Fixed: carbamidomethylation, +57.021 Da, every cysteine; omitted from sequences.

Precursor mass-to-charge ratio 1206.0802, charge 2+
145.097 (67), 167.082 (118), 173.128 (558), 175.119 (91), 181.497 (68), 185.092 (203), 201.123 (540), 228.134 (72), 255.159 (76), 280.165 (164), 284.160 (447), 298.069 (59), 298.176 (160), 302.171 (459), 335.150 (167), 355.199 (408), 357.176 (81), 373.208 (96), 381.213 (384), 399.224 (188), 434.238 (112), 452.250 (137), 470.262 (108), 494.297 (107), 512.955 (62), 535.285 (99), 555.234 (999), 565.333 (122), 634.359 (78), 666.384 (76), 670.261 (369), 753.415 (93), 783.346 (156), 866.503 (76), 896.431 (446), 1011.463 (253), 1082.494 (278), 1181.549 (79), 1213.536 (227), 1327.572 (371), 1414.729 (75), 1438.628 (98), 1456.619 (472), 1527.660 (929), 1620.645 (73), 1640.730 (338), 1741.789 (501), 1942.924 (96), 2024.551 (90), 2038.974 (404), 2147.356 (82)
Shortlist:
1) TVTAPSLTIAENMADLIDGYCR: almost certain
PTMs: only the fixed ones; Molecular formula: C102H167N27O36S2; Share of listed intensity explained: 83%; Backbone bonds with an ion: 18 of 21; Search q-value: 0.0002; Cleavage: one end was not made by the enzyme; Order not shown by the fragments: T1-V2, S6-L7, G19-Y20
Fragment ions: 555.234 -> y4+ | 1527.660 -> y13+ | 173.128 -> a2+ | 201.123 -> b2+ | 1741.789 -> y15+ | 1456.619 -> y12+ | 302.171 -> b3+ | 284.160 -> b3-H2O+ | 896.431 -> y7+ | 355.199 -> b4-H2O+ | 2038.974 -> y18+ | 1327.572 -> y11+ | 670.261 -> y5+ | 1640.730 -> y14+ | 1082.494 -> y9+ | 1011.463 -> y8+ | 1213.536 -> y10+ | 185.092 -> int PS | 399.224 -> int PSLT | 335.150 -> y2+ | 280.165 -> int PSL-H2O | 298.176 -> int PSL | 783.346 -> y6+ | 452.250 -> b5-H2O+ | 167.082 -> int PS-H2O | 470.262 -> b5+ | 373.208 -> b4+ | 753.415 -> b8-H2O+ | 175.119 -> y1+ | 357.176 -> int TAPS | 866.503 -> b9-H2O+

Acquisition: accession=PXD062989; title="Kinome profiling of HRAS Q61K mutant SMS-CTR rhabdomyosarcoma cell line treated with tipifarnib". In terms of species, the sample is from Homo sapiens. Sample details: strain: SMS-CTR; material: rhabdomyosarcoma cell line; genotype: HRAS Q61K mutant; extract: multiplexed kinase inhibitor bead enrichment. enzyme=trypsin. How were the spectra acquired? On Q Exactive HF, using HCD.